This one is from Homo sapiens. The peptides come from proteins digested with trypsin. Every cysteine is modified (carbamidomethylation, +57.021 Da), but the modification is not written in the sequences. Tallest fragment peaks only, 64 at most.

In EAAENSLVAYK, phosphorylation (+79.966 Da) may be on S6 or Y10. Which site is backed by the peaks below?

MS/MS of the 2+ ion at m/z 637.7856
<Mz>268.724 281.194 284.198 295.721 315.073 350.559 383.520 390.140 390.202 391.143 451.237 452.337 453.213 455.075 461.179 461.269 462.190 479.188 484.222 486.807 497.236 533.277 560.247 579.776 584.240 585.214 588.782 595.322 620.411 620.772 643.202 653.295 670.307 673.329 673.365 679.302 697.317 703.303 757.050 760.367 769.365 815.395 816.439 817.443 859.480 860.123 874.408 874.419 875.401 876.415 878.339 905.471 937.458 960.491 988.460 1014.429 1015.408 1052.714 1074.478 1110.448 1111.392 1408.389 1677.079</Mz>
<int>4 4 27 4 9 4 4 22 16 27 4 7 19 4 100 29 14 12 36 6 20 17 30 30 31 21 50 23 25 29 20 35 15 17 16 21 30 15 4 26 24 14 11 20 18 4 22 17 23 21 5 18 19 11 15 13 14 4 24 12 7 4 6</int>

site: Y10 | peptide: EAAENSLVAY(ph)K. Checked against y2 at 390.140, y3 at 461.179 and y4 at 560.247: Y10 fits, no fit for S6.

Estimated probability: 99%
Labelled peaks: y3 = 461.179, b6-H2O = 584.240, b7-H2O = 697.317, y4 = 560.247, int LVA = 284.198, y6 = 760.367, y9 = 1074.478, y7 = 874.408, y2 = 390.140, b6-NH3 = 585.214, y5 = 673.329, b10-H2O = 1110.448